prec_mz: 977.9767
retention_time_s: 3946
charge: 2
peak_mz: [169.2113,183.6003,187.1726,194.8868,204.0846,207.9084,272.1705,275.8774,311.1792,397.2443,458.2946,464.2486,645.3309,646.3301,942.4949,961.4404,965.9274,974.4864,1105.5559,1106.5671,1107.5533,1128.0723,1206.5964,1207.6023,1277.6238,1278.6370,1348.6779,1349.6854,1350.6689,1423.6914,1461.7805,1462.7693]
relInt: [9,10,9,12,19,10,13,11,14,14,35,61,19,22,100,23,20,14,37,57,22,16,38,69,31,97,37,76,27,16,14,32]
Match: GSEGYLAATYPTVGQTSPR 90%
PTMs: none | Elemental formula: C85H131N23O30 | Calculated monoisotopic mass: 1953.9432 Da | Explained intensity: 29% | Backbone bonds with an ion: 8 of 18
Peak annotations: 272.1705 = y2+, 645.3309 = y6+, 942.4949 = y9+, 1105.5559 = y10+, 1206.5964 = y11+, 1277.6238 = y12+, 1348.6779 = y13+, 1461.7805 = y14+

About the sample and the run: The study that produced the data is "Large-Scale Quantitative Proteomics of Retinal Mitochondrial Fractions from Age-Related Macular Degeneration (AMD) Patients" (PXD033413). The sample was prepared from Homo sapiens. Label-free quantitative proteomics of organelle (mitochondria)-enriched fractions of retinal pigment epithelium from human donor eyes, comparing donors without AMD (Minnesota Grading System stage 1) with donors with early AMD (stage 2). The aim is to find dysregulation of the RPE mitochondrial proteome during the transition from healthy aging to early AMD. Sample details: material: retinal pigment epithelium, organelle-enriched fraction; clinical group: early AMD (Minnesota Grading System stage 2). The proteins had been digested by trypsin. MS instrument: Orbitrap Fusion Lumos.